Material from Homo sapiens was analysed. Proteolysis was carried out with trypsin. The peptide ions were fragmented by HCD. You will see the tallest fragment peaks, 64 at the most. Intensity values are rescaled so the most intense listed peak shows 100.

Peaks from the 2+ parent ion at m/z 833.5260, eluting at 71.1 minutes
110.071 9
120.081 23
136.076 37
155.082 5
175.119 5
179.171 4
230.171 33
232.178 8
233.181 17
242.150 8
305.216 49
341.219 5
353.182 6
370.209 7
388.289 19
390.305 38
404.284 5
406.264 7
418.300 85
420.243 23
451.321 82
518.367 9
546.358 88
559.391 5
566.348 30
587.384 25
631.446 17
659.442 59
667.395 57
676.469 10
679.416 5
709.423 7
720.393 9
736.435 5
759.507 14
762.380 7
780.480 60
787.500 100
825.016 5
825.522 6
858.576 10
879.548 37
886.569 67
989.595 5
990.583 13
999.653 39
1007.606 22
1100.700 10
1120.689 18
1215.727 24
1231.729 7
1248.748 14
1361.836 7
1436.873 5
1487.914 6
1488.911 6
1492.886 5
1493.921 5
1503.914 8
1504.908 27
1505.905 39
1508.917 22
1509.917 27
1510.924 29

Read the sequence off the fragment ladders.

With a charge of 2+, the precursor at m/z 833.5260 amounts to 1665.037 Da as a neutral molecule.

The y-ion series, read from the C-terminus, with a start of 19.018 (water plus a proton):
y1 451.321: +432.303 = K(+304.21)
y2 566.348: +115.027 = D
y3 667.395: +101.047 = T
y4 780.480: +113.085 = L/I
y5 879.548: +99.068 = V
y6 1007.606: +128.058 = Q
y7 1120.689: +113.083 = L/I
y8 1248.748: +128.059 = Q
How far from the last y ion to MH+? 417.30 = L/I with the terminal +304.21

b ladder, starting at 1.007 for a proton, read from the N-terminus:
b1 418.300: +417.293 = L/I with the terminal +304.21
b2 546.358: +128.058 = Q
b3 659.442: +113.084 = L/I
b4 787.500: +128.058 = Q
b5 886.569: +99.069 = V
b6 999.653: +113.084 = L/I
b7 1100.700: +101.047 = T
b8 1215.727: +115.027 = D
The whole peptide (MH+ - H2O) lies 432.31 above the last b ion, matching K(+304.21)

The peptide matched here is [TMTpro]-LQLQVLTDK[TMTpro]; its mass is calculated as 1665.032 Da. The ladders do not distinguish L from I.

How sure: 0.99
Fragment ions: y1 = 451.321, y2 = 566.348, y3 = 667.395, y4 = 780.480, y5 = 879.548, y6 = 1007.606, y7 = 1120.689, y8 = 1248.748, b1 = 418.300, b2 = 546.358, b3 = 659.442, b4 = 787.500, b5 = 886.569, b6 = 999.653, b7 = 1100.700, b8 = 1215.727, y6-H2O = 989.595, y6-NH3 = 990.583, y8-NH3 = 1231.729, a1 = 390.305, a2 = 518.367, a3 = 631.446, a4 = 759.507, a5 = 858.576, precursor-NH3(2+) = 825.016, internal QL = 242.150, internal LQV = 341.219, internal QLQ = 370.209, whole tag = 305.216, precursor-NH3(2+) 13C = 825.522